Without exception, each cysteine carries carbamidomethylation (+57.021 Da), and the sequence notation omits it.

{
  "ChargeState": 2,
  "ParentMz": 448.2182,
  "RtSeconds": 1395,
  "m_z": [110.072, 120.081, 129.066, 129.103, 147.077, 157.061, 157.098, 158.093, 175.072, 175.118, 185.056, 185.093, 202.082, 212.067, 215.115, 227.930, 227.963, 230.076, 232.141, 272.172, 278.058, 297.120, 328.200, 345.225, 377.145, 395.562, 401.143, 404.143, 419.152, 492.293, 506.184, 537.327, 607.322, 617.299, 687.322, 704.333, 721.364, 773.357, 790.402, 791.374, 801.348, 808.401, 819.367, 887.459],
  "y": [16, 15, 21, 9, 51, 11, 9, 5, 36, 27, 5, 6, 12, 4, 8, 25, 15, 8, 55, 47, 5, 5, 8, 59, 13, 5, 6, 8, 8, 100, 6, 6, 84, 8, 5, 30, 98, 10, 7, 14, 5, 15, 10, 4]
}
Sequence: SSNDFIGR
Confidence: 99%
Modifications: none | Explained intensity: 73% | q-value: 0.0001 | Observed mass: 894.422 Da | Stretches of unproven order: none
Peak annotations: y_4 (492.29), y_6 (721.36), y_5 (607.32), y_3 (345.23), y_2 (232.14), a_2 (147.08), b_2 (175.07), y_6-NH3 (704.33), y_1 (175.12), y_7 (808.40), imm. F (120.08), y_7-NH3 (791.37), internal-NDF (377.15), internal-SN (202.08), b_2-H2O (157.06), y_2-NH3 (215.12), b_4 (404.14), y_3-NH3 (328.20), internal-ND (230.08), y_1-NH3 (158.09)

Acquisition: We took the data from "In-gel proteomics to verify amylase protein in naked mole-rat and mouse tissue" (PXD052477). The study's record names Mus musculus and Heterocephalus glaber. Recorded for this sample: extract: in-gel tryptic digest. The sample was digested using trypsin. The fragmentation method was HCD, and the measurements were made on Orbitrap Exploris 480.